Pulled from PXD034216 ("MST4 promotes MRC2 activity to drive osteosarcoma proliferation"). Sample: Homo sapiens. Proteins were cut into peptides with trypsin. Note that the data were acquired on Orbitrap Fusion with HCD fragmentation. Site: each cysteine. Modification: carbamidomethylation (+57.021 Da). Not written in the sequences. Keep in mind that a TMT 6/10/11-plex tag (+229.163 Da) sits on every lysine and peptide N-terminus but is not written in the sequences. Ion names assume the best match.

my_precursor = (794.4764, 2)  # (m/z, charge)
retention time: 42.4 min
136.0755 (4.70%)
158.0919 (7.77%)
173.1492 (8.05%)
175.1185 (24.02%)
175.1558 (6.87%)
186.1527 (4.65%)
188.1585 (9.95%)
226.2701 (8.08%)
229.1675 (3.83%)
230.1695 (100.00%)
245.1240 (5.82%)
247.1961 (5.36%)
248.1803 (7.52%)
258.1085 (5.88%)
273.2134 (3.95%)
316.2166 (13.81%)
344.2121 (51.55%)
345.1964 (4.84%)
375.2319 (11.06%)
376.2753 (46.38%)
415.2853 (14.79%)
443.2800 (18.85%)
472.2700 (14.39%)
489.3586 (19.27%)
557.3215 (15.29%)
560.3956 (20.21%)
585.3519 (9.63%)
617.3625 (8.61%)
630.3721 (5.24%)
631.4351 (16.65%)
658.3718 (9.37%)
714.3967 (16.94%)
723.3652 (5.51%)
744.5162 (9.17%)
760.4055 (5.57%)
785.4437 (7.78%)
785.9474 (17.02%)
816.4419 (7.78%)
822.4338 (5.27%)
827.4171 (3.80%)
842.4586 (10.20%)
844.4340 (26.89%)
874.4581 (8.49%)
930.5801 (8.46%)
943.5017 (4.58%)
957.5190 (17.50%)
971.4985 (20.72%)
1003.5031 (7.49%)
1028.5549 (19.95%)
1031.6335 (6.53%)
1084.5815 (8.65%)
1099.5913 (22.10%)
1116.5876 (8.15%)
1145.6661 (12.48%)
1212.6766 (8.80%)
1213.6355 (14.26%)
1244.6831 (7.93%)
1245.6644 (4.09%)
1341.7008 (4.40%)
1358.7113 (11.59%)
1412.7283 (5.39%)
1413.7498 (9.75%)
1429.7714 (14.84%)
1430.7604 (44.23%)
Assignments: y1 = 376.2753, y2 = 489.3586, y3 = 560.3956, y4 = 631.4351, y5 = 744.5162, y7 = 930.5801, y8 = 1031.6335, y9 = 1145.6661, b1 = 344.2121, b2 = 443.2800, b3 = 557.3215, b4 = 658.3718, b6 = 844.4340, b7 = 957.5190, b8 = 1028.5549, b9 = 1099.5913, b10 = 1212.6766, a1 = 316.2166, a2 = 415.2853, a4 = 630.3721, a6 = 816.4419, whole tag = 230.1695
Top candidate: NVNTGELAAIK (confidence 99%)
Intensity explained: 54%; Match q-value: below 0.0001; Source protein: Mitogen-activated protein kinase kinase kinase kinase 3 (MAP4K3, Q8IVH8); Order not shown by the fragments: G5-E6